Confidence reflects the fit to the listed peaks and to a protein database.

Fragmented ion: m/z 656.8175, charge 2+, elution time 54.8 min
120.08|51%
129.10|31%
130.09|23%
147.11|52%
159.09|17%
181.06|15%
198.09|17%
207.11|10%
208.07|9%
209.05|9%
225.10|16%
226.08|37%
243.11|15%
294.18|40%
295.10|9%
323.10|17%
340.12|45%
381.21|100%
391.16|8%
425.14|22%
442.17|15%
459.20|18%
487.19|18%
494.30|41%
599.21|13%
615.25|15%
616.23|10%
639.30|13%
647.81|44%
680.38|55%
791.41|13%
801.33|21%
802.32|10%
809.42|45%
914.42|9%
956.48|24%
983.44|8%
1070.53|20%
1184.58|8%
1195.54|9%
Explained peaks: imm(F) (120.08), y1-H2O (129.10), y1-NH3 (130.09), y1 (147.11), imm(W) (159.09), b2-H2O (225.10), b2-NH3 (226.08), b2 (243.11), y2 (294.18), b3-NH3 (340.12), y3 (381.21), int NFE (391.16), b4-NH3 (487.19), y4 (494.30), b5-H2O (615.25), b5-NH3 (616.23), precursor-H2O++ (647.81), y5 (680.38), y6-H2O (791.41), b6-H2O (801.33), b6-NH3 (802.32), y6 (809.42), b7-H2O (914.42), y7 (956.48), y8 (1070.53), y9 (1184.58)
Plausible peptides: {"QNNFEWISFK": "firm"}
Mods: none
Calculated monoisotopic mass: 1311.6248 Da
Mass error: -3.3 ppm
Intensity explained: 81%
Bond coverage: 9 of 9
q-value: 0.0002
Observed mass: 1311.620 Da

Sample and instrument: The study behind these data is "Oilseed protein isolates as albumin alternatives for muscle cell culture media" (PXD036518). Experimental condition: organism: Brassica napus; material: rapeseed protein isolate; extract: alkaline extraction, acid precipitation, soluble at pH 7.2, ultrafiltration 3 kDa. Enzyme: trypsin. Tandem mass spectra were obtained on Orbitrap Exploris 480 by means of HCD fragmentation.